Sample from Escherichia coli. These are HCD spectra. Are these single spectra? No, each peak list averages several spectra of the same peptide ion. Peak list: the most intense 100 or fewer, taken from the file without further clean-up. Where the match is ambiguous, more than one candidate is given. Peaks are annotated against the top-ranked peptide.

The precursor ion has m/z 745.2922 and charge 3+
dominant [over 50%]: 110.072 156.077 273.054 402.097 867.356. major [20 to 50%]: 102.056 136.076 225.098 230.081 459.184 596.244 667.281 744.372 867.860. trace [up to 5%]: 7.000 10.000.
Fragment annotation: 156.077: y_1, 459.184: y_4, 596.244: y_5, 667.281: y_6, 867.356: y_16^2, 273.054: b_2, 402.097: b_3, 225.098: y_2-18, 102.056: immonium E, 110.072: immonium H, 867.860: y_16^2 isotope
Possible identities:
1. C(pyrocam)EEVGC(cam)QNHGNAEVAHSESH (0.90)
Share of listed intensity explained: 90%
Bonds covered: 7 of 19